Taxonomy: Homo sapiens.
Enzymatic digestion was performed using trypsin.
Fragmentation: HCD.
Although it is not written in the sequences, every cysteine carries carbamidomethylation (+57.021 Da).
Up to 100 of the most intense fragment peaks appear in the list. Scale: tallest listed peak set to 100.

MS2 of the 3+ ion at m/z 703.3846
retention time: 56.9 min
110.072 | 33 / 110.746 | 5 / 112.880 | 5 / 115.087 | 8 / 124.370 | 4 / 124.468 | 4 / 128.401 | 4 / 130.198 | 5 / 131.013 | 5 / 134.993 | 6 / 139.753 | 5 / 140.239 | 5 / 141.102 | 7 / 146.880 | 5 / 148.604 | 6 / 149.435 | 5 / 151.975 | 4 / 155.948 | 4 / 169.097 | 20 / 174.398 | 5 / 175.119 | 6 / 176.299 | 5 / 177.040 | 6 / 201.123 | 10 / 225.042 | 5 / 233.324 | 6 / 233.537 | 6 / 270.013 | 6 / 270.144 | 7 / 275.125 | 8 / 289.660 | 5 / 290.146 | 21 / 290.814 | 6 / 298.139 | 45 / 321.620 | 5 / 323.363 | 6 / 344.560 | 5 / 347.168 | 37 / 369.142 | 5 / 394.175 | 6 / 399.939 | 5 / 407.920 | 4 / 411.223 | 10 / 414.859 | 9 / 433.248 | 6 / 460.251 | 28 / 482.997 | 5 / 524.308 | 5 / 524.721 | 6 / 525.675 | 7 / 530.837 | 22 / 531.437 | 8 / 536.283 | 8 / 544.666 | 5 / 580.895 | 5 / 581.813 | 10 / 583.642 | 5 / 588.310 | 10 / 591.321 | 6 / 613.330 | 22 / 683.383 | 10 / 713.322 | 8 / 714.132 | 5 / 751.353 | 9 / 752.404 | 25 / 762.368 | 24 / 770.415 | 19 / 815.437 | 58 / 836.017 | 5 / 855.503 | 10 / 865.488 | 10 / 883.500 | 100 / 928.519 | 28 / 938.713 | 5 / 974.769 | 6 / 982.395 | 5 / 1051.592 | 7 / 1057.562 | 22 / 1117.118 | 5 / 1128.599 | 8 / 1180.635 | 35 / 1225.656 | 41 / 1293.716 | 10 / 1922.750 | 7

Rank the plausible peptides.
VRQDLASLPAELINQIGN(+0.98)R
Conf.: firm
Competing matches: nothing close

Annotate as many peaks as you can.
141.102: internal PA-CO
169.097: internal PA
175.119: y1
201.123: internal SL
290.146: y2
298.139: internal PAE
347.168: y3
411.223: internal LPAE
433.248: b8-H2O++
460.251: y4
524.308: internal PAELI
581.813: b11-H2O++
588.310: y5
613.330: y11++
683.383: b6
752.404: b7-H2O
770.415: b7
815.437: y7
855.503: a8
865.488: b8-H2O
883.500: b8
928.519: y8
1051.592: b10
1057.562: y9
1128.599: y10
1180.635: b11
1225.656: y11
1293.716: b12

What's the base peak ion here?
The signal at m/z 883.500 corresponds to b8, namely the first 8 residues (VRQDLASL), charge 1+.

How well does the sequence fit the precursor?
The error is -3.1 ppm relative to the theoretical m/z of 703.3868.

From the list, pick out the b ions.
b6, b7, b8, b10, b11 and b12.

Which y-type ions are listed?
y1, y2, y3, y4, y5, y7, y8, y9, y10 and y11.